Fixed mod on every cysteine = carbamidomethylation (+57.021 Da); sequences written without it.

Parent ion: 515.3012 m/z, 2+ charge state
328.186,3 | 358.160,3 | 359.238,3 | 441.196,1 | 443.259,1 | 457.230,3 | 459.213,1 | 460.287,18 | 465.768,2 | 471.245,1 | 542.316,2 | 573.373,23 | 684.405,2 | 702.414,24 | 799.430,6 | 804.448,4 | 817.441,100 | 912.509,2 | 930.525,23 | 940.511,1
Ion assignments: y(3) +LAR (359.238), y(4) +T (460.287), y(5) +L (573.373), y(6) +E (702.414), y(7) +D (817.441), y(8) +L (930.525), y(8)²⁺ (465.768), b(3) +VLD (328.186), b(4) +E (457.230), y(4)-NH3 (443.259), y(6)-H2O (684.405), y(7)-H2O (799.430), y(8)-H2O (912.509), int(LDE) (358.160), int(LDEL) (471.245)
Candidate sequences: {"VLDELTLAR": "99%"}
Calculated monoisotopic mass: 1028.5866 Da
Mass error: +1.2 ppm
Matched intensity: 96%
Bond coverage: 6 of 8
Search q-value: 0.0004
Neutral mass: 1028.588 Da
Residues whose order the peaks leave open: L7-R9

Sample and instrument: Species listed for the study: Pichia kudriavzevii and Pichia kluyveri. Conditions of this sample: material: cells from culture; treatment: mono-culture. The digest was prepared with trypsin. Acquisition instrument: timsTOF Pro.